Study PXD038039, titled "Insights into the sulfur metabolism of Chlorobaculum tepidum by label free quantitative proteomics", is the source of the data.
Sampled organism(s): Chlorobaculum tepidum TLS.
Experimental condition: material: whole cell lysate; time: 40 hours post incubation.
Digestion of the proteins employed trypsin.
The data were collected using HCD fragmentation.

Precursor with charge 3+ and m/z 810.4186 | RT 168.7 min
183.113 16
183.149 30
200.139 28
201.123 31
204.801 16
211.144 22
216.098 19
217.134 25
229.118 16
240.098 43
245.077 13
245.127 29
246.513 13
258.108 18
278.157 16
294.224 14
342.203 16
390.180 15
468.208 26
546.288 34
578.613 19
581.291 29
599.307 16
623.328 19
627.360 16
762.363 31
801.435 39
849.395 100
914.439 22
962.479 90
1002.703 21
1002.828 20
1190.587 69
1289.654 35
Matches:
1. EQLDIIVNNTVEVISTDELER [0.90]
Backbone bonds with an ion: 8 of 20; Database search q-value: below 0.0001; Taxon: Chlorobaculum tepidum; Neutral mass: 2428.234 Da
Peak annotations:
183.113 TV-H2O internal
201.123 TV internal
216.098 NT internal
229.118 LD internal
240.098 b2-H2O
245.077 DE internal
258.108 b2
342.203 LDI internal
468.208 b4-H2O
546.288 y4
581.291 b5-H2O
599.307 b5
762.363 y6
849.395 y7
962.479 y8
1190.587 y10
1289.654 y11